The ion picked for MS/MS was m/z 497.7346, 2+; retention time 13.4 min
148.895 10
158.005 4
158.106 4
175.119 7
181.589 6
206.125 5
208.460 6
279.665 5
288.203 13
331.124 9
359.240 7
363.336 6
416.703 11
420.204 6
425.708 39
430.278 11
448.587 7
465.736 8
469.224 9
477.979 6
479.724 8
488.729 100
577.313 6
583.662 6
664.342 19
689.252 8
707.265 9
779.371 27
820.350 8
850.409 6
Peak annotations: y1 = 175.119, y2 = 288.203, b4 = 331.124, y3 = 359.240, y8-H2O²⁺ = 416.703, y8²⁺ = 425.708, y4 = 430.278, prec-CH4SO²⁺ = 465.736, y9²⁺ = 469.224, prec-H2O²⁺ = 488.729, y5 = 577.313, y6 = 664.342, b8-H2O = 689.252, b8 = 707.265, y7 = 779.371, b9 = 820.350, y8 = 850.409
Best match: GSADSM[Oxidation]AALR (almost certain, 99%)
Modifications: oxidation on M6 | Molecular formula: C38H67N13O16S | Calculated monoisotopic mass: 993.4549 Da | Share of listed intensity explained: 80% | Protein match: Uncharacterized protein (NVIE_014250, A0A060HK41) | Location: 224-233 | Termini: one end was not made by the enzyme | Residues the ladder does not order: none

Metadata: Comparative proteomics of histones and chromatin proteins across eukaryotes and archaea, to map histone post-translational modifications and reconstruct chromatin evolution. Histones were acid-extracted from diverse species and analysed by LC-MS/MS; this deposit holds a single run from Acanthamoeba castellanii. Recorded for this sample: organism: Acanthamoeba castellanii; extract: acid-extracted histones. The peptides result from digestion with trypsin. Fragment spectra were generated by CID and measured on Orbitrap Fusion Lumos.